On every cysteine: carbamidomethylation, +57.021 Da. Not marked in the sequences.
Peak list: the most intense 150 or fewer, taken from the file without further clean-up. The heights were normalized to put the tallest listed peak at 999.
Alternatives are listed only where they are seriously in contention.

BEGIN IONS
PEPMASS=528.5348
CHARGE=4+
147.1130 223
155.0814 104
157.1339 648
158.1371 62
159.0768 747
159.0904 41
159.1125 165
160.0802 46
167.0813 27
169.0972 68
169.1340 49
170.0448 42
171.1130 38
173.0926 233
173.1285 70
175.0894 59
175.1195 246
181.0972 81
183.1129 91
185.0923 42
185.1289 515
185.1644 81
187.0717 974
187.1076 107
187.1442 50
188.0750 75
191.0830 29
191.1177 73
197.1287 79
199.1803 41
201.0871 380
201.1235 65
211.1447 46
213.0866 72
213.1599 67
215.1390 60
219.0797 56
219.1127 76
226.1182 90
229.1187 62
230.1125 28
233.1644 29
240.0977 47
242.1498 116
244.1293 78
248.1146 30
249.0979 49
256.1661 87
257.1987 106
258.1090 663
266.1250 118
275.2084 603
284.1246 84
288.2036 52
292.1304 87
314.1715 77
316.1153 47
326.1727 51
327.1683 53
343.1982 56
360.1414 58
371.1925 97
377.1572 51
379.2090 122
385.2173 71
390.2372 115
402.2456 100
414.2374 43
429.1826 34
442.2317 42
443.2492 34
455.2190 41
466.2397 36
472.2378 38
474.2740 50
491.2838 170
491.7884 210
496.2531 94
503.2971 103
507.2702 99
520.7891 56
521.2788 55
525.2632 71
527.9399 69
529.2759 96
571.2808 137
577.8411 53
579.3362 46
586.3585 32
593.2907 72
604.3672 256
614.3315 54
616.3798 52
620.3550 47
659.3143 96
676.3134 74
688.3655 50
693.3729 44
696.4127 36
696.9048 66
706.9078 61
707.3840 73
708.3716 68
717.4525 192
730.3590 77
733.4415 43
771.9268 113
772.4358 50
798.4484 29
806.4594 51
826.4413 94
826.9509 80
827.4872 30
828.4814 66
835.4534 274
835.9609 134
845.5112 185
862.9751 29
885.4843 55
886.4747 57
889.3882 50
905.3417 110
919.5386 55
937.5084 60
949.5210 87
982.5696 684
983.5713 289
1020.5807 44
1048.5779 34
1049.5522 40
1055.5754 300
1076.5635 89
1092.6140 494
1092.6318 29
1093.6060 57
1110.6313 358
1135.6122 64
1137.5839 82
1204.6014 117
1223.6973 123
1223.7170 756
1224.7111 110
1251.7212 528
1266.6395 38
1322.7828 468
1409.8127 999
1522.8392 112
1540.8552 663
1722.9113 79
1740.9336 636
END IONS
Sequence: GEALAEMSVLQHQILTDKK (50%) / GEALAEMSVLQHQLLTDKK (50%)
Leucine and isoleucine cannot be told apart here.
Measured neutral mass: 2110.110 Da
Peaks accounted for for the leading candidate:
y1 147.1130
int AL-CO 157.1339
int AL-CO M+1 158.1371
a2 159.0768
a2 M+1 160.0802
int EA-CO 173.0926
int AL 185.1289
int VL-CO 185.1644
b2 187.0717
y3-NH3++ 187.1076
int LT-CO 187.1442
b2 M+1 188.0750
int LT-H2O 197.1287
int EA 201.0871
int VL 213.1599
int LT 215.1390
int MS 219.0797
a3 230.1125
b3-H2O 240.0977
int LQ 242.1498
int DK 244.1293
int ALA 256.1661
y2-H2O 257.1987
b3 258.1090
int QH 266.1250
y2 275.2084
int EAL 314.1715
a4 343.1982
b4 371.1925
int LQH 379.2090
y3 390.2372
a5 414.2374
b5 442.2317
int ILTD 443.2492
y4 491.2838
y8++ 491.7884
int LQHQ 507.2702
y5-H2O 586.3585
y5 604.3672
y6 717.4525
y14-H2O++ 826.4413
y7-NH3 828.4814
y14++ 835.4534
y14++ M+1 835.9609
y7 845.5112
y8 982.5696
y8 M+1 983.5713
y9-H2O 1092.6140
y9 1110.6313
y10 1223.7170
y10 M+1 1224.7111
y11 1322.7828
y12 1409.8127
y13-H2O 1522.8392
y13 1540.8552
y15-H2O 1722.9113
y15 1740.9336

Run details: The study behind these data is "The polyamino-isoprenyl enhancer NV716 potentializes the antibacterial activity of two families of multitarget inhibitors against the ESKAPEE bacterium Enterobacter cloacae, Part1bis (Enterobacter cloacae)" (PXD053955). organism=Enterobacter cloacae. enzyme=trypsin. The instrument in this experiment was Q Exactive Plus. Multiply charged fragments may be listed at their singly charged m/z, since the data were charge-deconvoluted.